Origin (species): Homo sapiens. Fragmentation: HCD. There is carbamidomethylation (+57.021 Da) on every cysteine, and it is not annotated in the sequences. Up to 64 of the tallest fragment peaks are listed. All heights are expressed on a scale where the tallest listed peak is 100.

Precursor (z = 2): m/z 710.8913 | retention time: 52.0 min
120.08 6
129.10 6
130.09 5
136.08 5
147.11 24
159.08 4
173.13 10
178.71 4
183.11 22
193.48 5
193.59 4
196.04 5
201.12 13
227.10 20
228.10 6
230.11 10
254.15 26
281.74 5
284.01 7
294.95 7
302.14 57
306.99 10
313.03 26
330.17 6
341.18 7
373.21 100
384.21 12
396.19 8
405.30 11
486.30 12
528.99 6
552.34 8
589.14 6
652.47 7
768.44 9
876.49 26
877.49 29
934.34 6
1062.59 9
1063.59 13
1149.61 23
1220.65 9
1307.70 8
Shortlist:
- LSASSVYNLLPEK (confidence 0.99)
Intensity explained: 55%; Cleavages seen: 8 of 12; Taxon: Homo sapiens; Order taken from the database: S5-V6, Y7-L9, P11-E12
Assigned peaks:
120.08 6 n/a
129.10 6 y1-18
130.09 5 y1-17
136.08 5 imm Y
147.11 24 y1
159.08 4 internal SA
173.13 10 a2
178.71 4 n/a
183.11 22 b2-18
193.48 5 n/a
193.59 4 n/a
196.04 5 n/a
201.12 13 b2
227.10 20 internal PE
228.10 6 n/a
230.11 10 n/a
254.15 26 b3-18
281.74 5 n/a
284.01 7 n/a
294.95 7 n/a
302.14 57 n/a
306.99 10 n/a
313.03 26 n/a
330.17 6 n/a
341.18 7 b4-18
373.21 100 y3
384.21 12 n/a
396.19 8 n/a
405.30 11 n/a
486.30 12 y4
528.99 6 n/a
552.34 8 n/a
589.14 6 n/a
652.47 7 n/a
768.44 9 n/a
876.49 26 y7
877.49 29 n/a
934.34 6 n/a
1062.59 9 y9
1063.59 13 n/a
1149.61 23 y10
1220.65 9 y11
1307.70 8 y12